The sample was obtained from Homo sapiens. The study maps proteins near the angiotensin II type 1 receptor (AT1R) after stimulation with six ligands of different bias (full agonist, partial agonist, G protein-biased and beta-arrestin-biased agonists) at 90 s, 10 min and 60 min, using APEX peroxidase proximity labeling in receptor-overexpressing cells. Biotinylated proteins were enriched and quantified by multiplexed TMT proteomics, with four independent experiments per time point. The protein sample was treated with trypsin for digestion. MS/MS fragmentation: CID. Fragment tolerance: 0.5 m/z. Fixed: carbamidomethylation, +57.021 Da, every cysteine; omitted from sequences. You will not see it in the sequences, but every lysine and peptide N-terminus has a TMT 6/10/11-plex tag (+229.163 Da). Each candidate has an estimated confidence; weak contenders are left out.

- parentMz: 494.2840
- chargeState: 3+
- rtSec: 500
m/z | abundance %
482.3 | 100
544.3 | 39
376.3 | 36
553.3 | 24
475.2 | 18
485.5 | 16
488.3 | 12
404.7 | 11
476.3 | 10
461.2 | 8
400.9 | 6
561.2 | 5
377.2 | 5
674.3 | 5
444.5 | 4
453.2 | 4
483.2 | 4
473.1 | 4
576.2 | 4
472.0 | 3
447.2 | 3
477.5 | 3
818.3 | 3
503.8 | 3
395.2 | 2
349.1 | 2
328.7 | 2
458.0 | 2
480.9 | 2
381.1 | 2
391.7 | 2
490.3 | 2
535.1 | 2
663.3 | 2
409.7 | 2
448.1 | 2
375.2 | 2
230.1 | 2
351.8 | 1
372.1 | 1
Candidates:
1. SQTQSGSTVK: 0.99
Mods: only the fixed ones
Molecular formula: C56[13C]8H111N15[15N]2O22
Monoisotopic mass: 1479.8299 Da
Precursor mass error: +0.2 ppm
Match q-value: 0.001
Protein: Protease 1 (P15636)
Organism: Achromobacter lyticus
Neutral mass: 1479.830 Da
Specificity: one end was not made by the enzyme
Order not fixed by the main ion series: S1-Q4
Matched peaks: 376.3 y(1), 377.2 y(1) iso1, 381.1 b(5)^2, 404.7 y(6)^2, 453.2 b(7)^2, 475.2 y(2), 488.3 precursor-H2O^3, 503.8 b(8)^2, 544.3 b(9)-H2O^2, 553.3 b(9)^2, 576.2 y(3), 674.3 b(4), 818.3 b(6)